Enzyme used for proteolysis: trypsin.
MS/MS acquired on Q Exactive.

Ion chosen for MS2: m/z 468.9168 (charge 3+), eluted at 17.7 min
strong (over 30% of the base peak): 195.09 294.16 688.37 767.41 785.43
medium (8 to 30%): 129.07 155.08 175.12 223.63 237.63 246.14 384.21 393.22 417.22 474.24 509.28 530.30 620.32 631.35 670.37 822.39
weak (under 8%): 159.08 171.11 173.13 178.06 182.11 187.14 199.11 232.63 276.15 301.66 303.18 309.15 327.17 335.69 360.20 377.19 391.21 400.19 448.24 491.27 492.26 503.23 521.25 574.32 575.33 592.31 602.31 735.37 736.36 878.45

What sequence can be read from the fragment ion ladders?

Precursor record: m/z 468.9168 | charge 3+ | neutral mass 1403.729 Da.

y ions read from the C-terminal end; the starting point is water plus a proton (19.018):
y1 175.12: +156.10 = R
y2 303.18: +128.06 = Q
y3 417.22: +114.04 = N
y4 530.30: +113.08 = L/I
y5 631.35: +101.05 = T
y6 688.37: +57.02 = G
y7 785.43: +97.06 = P
Beyond the last y ion, up to the whole peptide (MH+): 619.31 = an unresolved gap

Start at 1.007 (a proton) and follow the b series from the N-terminus:
b2 195.09: +194.08 = a gap that fits G + H (order open)
b3 294.16: +99.07 = V
b4 391.21: +97.05 = P
b5 492.26: +101.05 = T
b6 620.32: +128.06 = Q

What the steps support is {194.08}VPTQPGTLNQR; they leave the rest open. I and L are not distinguished.

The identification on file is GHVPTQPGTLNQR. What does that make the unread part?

GH weighs 194.080, for the gap of 194.08.
Calculated mass 1403.727 Da; observed 1403.729 Da.

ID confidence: confident
Peak labels:
b3	294.16
y7	785.43
b2	195.09
y7-H2O	767.41
y6	688.37
y7++	393.22
y3	417.22
y4	530.30
y5	631.35
b5-H2O	474.24
y7-H2O++	384.21
y6-H2O	670.37
b5-H2O++	237.63
b6	620.32
internal PG	155.08
y1	175.12
b5	492.26
internal GT	159.08
internal PTQ-H2O	309.15
y2	303.18
b6-H2O++	301.66
y8-H2O++	448.24
internal PT	199.11
b6-H2O	602.31
b3-H2O	276.15
internal PT-CO	171.11
y3-NH3	400.19
internal PTQ	327.17
b4	391.21
y6-H2O++	335.69